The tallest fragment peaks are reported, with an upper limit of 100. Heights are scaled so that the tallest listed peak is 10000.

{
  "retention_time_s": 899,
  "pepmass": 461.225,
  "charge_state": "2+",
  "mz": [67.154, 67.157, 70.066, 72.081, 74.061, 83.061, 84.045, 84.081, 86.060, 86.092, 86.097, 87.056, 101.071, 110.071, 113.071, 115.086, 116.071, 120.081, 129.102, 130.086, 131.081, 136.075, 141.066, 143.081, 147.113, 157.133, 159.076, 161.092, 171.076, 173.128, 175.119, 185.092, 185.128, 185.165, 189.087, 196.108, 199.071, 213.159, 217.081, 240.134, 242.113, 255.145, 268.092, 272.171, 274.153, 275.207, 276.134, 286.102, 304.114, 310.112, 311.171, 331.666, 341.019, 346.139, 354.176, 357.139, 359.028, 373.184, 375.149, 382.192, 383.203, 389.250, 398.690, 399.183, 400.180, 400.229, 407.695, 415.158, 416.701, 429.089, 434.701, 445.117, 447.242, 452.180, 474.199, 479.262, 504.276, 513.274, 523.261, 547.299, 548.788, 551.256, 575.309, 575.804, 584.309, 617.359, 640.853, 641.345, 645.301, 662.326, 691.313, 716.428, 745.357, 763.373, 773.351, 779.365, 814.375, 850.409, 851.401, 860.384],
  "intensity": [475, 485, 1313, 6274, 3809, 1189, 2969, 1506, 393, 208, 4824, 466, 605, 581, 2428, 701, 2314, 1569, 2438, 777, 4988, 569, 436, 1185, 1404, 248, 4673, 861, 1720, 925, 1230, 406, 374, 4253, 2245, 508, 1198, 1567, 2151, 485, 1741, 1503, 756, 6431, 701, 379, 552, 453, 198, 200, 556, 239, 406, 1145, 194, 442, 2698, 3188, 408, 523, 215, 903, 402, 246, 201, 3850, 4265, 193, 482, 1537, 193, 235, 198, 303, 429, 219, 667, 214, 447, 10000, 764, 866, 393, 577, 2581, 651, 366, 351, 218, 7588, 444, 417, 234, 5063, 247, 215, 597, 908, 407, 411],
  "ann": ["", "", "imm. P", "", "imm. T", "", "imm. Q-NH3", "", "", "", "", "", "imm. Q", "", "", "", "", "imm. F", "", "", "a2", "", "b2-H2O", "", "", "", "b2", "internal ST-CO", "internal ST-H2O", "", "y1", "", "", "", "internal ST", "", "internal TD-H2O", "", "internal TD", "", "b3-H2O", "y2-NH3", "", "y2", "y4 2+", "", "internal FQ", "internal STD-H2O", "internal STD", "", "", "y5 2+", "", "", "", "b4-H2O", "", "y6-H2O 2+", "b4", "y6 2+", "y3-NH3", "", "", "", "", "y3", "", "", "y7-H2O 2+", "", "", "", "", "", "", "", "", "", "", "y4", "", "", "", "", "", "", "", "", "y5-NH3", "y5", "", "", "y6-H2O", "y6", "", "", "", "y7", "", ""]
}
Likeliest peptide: ASTDFQPR 99%
Modifications: none; Explained intensity: 54%; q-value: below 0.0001; Measured neutral mass: 920.435 Da

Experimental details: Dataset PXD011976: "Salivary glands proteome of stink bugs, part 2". Sample: Nezara viridula. Conditions of this sample: material: salivary glands; sex and stage: mature female; extract: soluble protein extract, trypsin digest. For digestion, trypsin was used. Source instrument: Q Exactive Plus.